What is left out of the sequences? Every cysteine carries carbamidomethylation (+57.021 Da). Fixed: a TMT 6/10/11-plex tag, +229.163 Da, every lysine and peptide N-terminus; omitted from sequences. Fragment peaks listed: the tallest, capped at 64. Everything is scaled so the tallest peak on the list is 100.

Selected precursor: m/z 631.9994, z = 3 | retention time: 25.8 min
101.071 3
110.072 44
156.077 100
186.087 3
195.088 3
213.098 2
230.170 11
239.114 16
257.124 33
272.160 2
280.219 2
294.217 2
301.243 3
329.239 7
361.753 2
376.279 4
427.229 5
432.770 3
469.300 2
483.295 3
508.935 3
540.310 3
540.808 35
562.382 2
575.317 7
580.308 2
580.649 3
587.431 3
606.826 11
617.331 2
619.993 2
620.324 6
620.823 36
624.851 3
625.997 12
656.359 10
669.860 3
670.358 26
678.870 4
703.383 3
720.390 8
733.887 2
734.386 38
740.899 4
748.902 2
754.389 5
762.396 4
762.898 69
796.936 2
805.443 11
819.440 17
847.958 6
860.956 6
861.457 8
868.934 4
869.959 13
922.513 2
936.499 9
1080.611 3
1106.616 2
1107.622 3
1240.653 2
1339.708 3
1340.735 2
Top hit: KYNTDCVQGLTH
Match probability: 99%
Runners-up: n/a
Mods: only the fixed ones
Chemical formula: C76[13C]8H134N20[15N]2O25S
Precursor mass error: -3.0 ppm
Explained intensity: 77%
Backbone bonds with an ion: 10 of 11
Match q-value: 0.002
Species: Mus musculus
Neutral mass: 1892.976 Da
Termini: one end was not made by the enzyme
Explained peaks: 156.08: y(1), 257.12: y(2), 427.23: y(4), 587.43: b(1), 294.22: b(1)++, 432.77: b(3)++, 483.30: b(4)++, 1080.61: b(5), 540.81: b(5)++, 620.82: b(6)++, 1339.71: b(7), 670.36: b(7)++, 734.39: b(8)++, 762.90: b(9)++, 819.44: b(10)++, 869.96: b(11)++, 239.11: y(2)-H2O, 754.39: b(9)-NH3++, 860.96: b(11)-H2O++, 861.46: b(11)-NH3++, 626.00: precursor-H2O+++, 186.09: internal QG, 272.16: internal GLT, 101.07: immonium Q, 110.07: immonium H, 230.17: intact tag

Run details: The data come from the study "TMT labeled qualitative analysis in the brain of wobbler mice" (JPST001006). Species: Mus musculus. Recorded for this sample: material: brain; tmt mix: wobbler and wild type; fraction: 12. The digestion used trypsin. MS/MS acquired on Q Exactive.